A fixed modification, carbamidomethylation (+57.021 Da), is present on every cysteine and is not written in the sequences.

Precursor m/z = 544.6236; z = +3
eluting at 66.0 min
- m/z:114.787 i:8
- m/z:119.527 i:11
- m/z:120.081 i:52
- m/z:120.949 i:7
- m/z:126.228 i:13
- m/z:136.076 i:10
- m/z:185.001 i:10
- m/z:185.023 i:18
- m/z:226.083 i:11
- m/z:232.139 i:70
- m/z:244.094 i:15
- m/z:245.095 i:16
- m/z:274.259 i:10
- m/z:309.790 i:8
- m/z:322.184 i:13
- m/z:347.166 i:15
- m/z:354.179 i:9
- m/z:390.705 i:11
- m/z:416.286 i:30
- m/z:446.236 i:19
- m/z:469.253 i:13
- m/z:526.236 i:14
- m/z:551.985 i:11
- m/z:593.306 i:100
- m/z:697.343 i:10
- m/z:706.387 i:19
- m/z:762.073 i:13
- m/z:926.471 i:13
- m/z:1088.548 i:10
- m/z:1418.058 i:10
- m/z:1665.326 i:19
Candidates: {"ALHFLDTQIFVDGR": 0.99}
Modifications: none | Monoisotopic mass: 1630.8467 Da | Explained intensity: 55% | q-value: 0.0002 | Observed mass: 1630.849 Da | Order not fixed by the main ion series: A1-H3, L5-Q8, G13-R14
Peak labels: 593.306 is y5 | 232.139 is y2 | 120.081 is Imm-F | 446.236 is y4 | 706.387 is y6 | 347.166 is y3 | 469.253 is b4 | 322.184 is b3 | 926.471 is b8 | 390.705 is b7-H2O(2+)

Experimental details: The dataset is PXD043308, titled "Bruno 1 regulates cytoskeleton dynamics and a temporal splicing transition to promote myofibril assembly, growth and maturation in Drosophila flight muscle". Species sampled: Drosophila melanogaster. Recorded for this sample: material: flight muscle. Proteins were subjected to digestion with trypsin. The instrument in this experiment was Q Exactive HF; ions were fragmented by HCD.